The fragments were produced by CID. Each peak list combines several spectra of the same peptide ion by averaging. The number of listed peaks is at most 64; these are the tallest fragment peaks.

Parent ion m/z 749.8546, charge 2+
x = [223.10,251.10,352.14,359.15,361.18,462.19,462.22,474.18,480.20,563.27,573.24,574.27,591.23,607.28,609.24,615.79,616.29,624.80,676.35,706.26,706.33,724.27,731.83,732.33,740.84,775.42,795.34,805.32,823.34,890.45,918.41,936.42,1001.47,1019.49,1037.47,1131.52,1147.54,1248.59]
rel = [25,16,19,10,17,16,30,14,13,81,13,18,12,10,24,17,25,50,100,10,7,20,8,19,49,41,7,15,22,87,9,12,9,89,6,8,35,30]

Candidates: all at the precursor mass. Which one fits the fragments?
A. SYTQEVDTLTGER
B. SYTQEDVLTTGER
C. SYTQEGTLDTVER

The answer is B.

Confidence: 99%
Peak annotations: 361.18 is y3, 462.22 is y4, 563.27 is y5, 676.35 is y6, 775.42 is y7, 890.45 is y8, 1019.49 is y9, 1147.54 is y10, 574.27 is y10²⁺, 1248.59 is y11, 624.80 is y11²⁺, 706.33 is y12²⁺, 251.10 is b2, 352.14 is b3, 480.20 is b4, 609.24 is b5, 724.27 is b6, 823.34 is b7, 936.42 is b8, 1037.47 is b9, 1001.47 is y9-H2O, 615.79 is y11-H2O²⁺, 616.29 is y11-NH3²⁺, 462.19 is b4-H2O, 591.23 is b5-H2O, 706.26 is b6-H2O, 805.32 is b7-H2O, 918.41 is b8-H2O, 223.10 is a2, 795.34 is a7, 740.84 is precursor-H2O²⁺, 359.15 is TQE internal, 474.18 is TQED internal